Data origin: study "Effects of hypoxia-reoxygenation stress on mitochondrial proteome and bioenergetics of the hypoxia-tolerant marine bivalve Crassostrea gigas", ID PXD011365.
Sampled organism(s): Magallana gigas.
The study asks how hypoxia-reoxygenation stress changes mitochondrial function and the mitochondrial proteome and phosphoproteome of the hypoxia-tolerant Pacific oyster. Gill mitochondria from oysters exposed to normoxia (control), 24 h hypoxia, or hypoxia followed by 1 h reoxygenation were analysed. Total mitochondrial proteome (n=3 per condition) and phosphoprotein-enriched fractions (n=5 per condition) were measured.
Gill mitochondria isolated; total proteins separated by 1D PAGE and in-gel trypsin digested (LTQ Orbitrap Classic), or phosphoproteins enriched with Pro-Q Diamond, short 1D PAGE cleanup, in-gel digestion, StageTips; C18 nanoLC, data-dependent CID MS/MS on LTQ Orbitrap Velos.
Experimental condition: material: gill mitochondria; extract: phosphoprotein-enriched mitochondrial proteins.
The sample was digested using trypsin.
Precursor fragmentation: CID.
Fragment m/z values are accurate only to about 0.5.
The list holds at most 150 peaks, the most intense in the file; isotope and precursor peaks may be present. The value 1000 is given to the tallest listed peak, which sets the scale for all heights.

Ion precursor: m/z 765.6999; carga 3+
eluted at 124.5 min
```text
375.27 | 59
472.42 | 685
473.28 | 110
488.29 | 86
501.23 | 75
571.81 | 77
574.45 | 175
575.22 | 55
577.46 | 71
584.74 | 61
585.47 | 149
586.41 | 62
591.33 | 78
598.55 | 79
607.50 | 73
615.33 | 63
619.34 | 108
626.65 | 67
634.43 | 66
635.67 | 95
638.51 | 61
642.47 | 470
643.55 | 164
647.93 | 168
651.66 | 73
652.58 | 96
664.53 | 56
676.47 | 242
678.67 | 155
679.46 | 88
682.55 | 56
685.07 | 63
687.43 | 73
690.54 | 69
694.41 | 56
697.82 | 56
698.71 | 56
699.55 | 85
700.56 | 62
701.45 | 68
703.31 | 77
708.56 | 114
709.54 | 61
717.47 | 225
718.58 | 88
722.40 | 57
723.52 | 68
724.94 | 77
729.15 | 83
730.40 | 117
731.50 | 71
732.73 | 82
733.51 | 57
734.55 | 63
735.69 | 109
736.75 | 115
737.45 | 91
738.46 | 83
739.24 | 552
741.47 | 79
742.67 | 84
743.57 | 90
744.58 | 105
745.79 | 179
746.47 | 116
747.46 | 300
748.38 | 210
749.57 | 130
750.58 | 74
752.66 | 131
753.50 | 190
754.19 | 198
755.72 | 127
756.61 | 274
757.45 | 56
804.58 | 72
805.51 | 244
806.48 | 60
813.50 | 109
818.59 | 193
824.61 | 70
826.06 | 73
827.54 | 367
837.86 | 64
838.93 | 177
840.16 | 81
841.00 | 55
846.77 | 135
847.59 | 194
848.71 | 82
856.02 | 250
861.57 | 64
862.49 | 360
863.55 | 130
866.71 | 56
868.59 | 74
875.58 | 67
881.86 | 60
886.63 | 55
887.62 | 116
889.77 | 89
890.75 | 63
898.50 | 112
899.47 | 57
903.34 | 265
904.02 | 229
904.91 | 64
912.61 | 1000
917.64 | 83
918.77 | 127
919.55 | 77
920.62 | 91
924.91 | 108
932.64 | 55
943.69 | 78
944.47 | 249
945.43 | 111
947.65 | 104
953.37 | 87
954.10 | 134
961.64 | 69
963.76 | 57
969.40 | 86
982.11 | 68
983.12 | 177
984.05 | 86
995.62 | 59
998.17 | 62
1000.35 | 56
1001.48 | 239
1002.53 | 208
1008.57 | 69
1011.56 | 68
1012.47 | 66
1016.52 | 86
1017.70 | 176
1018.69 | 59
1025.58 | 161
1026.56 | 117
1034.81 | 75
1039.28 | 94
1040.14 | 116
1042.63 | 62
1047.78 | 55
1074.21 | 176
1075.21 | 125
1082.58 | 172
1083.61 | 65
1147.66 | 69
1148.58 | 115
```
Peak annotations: 375.27 (y3 +LSR) | 472.42 (y4 +P) | 585.47 (y5 +L) | 642.47 (y6 +G) | 805.51 (y7 +Y) | 862.49 (y8 +G) | 1025.58 (y9 +Y) | 1082.58 (y10 +G) | 699.55 (y13^2 +LMA) | 1039.28 (y20^2) | 898.50 (b9) | 1011.56 (b10 +L) | 717.47 (b14^2) | 912.61 (b18^2) | 1017.70 (b20^2 +PL) | 473.28 (y4 M+1) | 643.55 (y6 M+1) | 806.48 (y7 M+1) | 863.55 (y8 M+1) | 899.47 (b9 M+1) | 1026.56 (y9 M+1) | 1083.61 (y10 M+1)
Putative peptide: FAHDN[Deamidated]GPASLMAGYGYGLPLSR
Match confidence: favoured, 80%
Other contenders: another sequence or form (outside chance, 20%)